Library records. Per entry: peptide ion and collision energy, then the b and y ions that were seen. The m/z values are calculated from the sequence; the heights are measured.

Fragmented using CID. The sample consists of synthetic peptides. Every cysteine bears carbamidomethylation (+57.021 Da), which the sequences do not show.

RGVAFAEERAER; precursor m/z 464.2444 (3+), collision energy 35
175.119	12	y1
266.156	22	b5^2+
304.162	2	y2
313.198	2	b3
330.675	100	y5^2+
366.195	1	b7^2+
375.199	9	y3
384.235	8	b4
430.717	3	b8^2+
504.249	4	y8^2+
508.767	8	b9^2+
531.300	13	y4
539.767	5	y9^2+
544.286	4	b10^2+
589.302	4	y10^2+
602.341	10	b6
608.807	26	b11^2+
617.812	39	y11^2+
660.342	1	y5
731.383	39	b7
860.422	4	y7

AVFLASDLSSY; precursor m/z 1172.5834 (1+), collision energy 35
431.265	4	b4
502.302	10	b5
589.334	8	b6
671.288	4	y6
704.361	20	b7
742.325	4	y7
817.445	100	b8
855.409	7	y8
904.477	62	b9
991.509	32	b10
1002.478	14	y9
1101.546	2	y10

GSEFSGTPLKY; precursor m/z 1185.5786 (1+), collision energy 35
421.172	2	b4
423.260	2	y3
508.204	1	b5
520.313	100	y4
565.225	2	b6
621.361	9	y5
666.273	5	b7
678.382	10	y6
763.326	1	b8
765.414	17	y7
876.410	13	b9
912.483	38	y8
1004.505	12	b10
1041.525	9	y9
1128.557	1	y10

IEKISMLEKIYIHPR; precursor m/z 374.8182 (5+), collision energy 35
175.119	43	y1
243.134	14	b2
266.826	29	y6^3+
272.172	86	y2
343.193	29	y5^2+
358.207	29	b9^3+
390.233	57	y9^3+
399.735	14	y6^2+
408.238	100	b7^2+
409.231	29	y3
433.913	57	y10^3+
462.924	71	y11^3+
463.782	43	y7^2+
484.313	14	b4
500.618	29	y12^3+
522.315	29	y4
536.807	29	b9^2+
584.846	29	y9^2+
586.331	29	y14^3+

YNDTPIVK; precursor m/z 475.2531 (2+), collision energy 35
147.113	8	y1
246.181	5	y2
278.114	42	b2
279.186	3	y5^2+
359.265	2	y3
393.140	14	b3
456.318	29	y4
494.188	6	b4
557.366	22	y5
672.393	100	y6
704.325	2	b6
786.436	33	y7
803.393	8	b7

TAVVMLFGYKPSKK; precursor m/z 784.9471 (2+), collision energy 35
272.160	17	b3
275.208	2	y2
362.240	4	y3
371.229	9	b4
404.240	2	y7^2+
459.293	48	y4
502.269	13	b5
534.316	11	y9^2+
555.804	2	b10^2+
587.388	26	y5
599.836	10	y10^2+
604.331	6	b11^2+
615.353	18	b6
647.847	2	b12^2+
649.370	32	y11^2+
698.905	41	y12^2+
711.894	6	b13^2+
734.423	9	y13^2+
750.451	21	y6
762.422	25	b7
807.472	69	y7
819.443	11	b8
954.541	100	y8
982.507	23	b9
1067.625	53	y9
1110.602	6	b10
1198.665	43	y10
1207.654	3	b11
1294.686	3	b12
1297.734	14	y11
1396.802	3	y12
1422.781	22	b13

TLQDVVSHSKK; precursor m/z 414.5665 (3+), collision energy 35
215.139	12	b2
343.198	3	b3
392.737	4	y7^2+
450.251	12	y8^2+
514.280	100	y9^2+
557.293	2	b5
570.822	5	y10^2+
586.331	1	y5

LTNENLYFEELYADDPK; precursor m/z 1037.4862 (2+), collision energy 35
359.193	4	y3
458.225	4	b4
474.219	6	y4
475.727	2	y8^2+
545.257	20	y5
572.267	7	b5
685.352	16	b6
708.320	31	y6
821.404	18	y7
848.415	13	b7
930.420	9	y15^2+
950.447	25	y8
980.944	2	y16^2+
995.483	7	b8
1079.489	39	y9
1124.526	6	b9
1226.558	90	y10
1253.568	7	b10
1366.652	13	b11
1389.621	100	y11
1502.705	19	y12
1529.716	10	b12
1600.753	5	b13
1616.748	16	y13
1715.780	6	b14
1745.791	3	y14
1830.807	15	b15
1859.833	1	y15

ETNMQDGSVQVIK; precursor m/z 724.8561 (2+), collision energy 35
231.098	1	b2
260.197	16	y2
345.140	9	b3
359.265	17	y3
476.181	8	b4
487.324	43	y4
552.790	8	y10^2+
586.392	34	y5
604.240	9	b5
609.811	40	y11^2+
660.335	4	y12^2+
673.424	13	y6
730.446	26	y7
845.473	100	y8
863.320	4	b8
962.388	8	b9
973.531	71	y9
1090.447	6	b10
1104.572	14	y10
1189.515	12	b11
1218.615	6	y11
1302.599	16	b12

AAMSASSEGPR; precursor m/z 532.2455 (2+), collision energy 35
175.119	1	y1
272.172	10	y2
273.138	1	y5^2+
274.122	7	b3
316.654	2	y6^2+
329.193	36	y3
361.154	12	b4
432.191	29	b5
458.236	18	y4
461.208	100	y9^2+
496.727	4	y10^2+
519.223	11	b6
545.268	28	y5
606.255	6	b7
632.300	80	y6
703.337	37	y7
735.298	17	b8
790.369	55	y8
792.319	9	b9
889.372	1	b10
921.409	12	y9

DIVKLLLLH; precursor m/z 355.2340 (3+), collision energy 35
156.077	2	y1
228.644	2	b4^2+
229.118	12	b2
269.161	2	y2
328.187	2	b3
341.729	2	b6^2+
368.758	2	y6^2+
382.245	7	y3
418.292	100	y7^2+
495.329	2	y4
569.366	2	b5
608.413	3	y5